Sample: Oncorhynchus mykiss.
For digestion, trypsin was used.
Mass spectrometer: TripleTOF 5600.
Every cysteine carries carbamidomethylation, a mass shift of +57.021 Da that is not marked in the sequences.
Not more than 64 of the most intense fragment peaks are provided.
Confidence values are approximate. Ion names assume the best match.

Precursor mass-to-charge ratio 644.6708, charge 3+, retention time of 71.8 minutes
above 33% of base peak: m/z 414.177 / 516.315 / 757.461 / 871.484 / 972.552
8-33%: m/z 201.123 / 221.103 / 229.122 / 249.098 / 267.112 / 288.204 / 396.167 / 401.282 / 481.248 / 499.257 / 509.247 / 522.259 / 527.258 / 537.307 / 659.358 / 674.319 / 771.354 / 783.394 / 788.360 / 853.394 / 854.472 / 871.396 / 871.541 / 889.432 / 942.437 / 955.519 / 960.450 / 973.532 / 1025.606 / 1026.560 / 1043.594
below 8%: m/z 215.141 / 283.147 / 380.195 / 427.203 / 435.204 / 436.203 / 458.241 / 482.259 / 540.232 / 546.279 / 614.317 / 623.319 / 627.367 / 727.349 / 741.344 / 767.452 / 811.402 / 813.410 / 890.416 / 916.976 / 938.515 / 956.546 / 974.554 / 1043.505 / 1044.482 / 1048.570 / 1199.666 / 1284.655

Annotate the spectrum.
249.098 → b2-18
267.112 → b2
288.204 → y2
396.167 → b3-18
401.282 → y3
414.177 → b3
436.203 → b7-18(2+)
509.247 → b4-18
516.315 → y4
522.259 → b9-18(2+)
527.258 → b4
674.319 → b5
757.461 → y6
771.354 → b6-17
788.360 → b6
854.472 → y7-17
871.396 → b7-18
871.484 → y7
889.432 → b7
942.437 → b8-18
955.519 → y8-17
960.450 → b8
972.552 → y8
1026.560 → y9-17
1043.505 → b9-18
1043.594 → y9
1044.482 → b9-17

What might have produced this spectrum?
EHFLFNTATNLQDIIR (confidence 0.99)

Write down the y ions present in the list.
y2, y3, y4, y6, y7, y8 and y9.

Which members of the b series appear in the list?
b2, b3, b4, b5, b6, b7 and b8.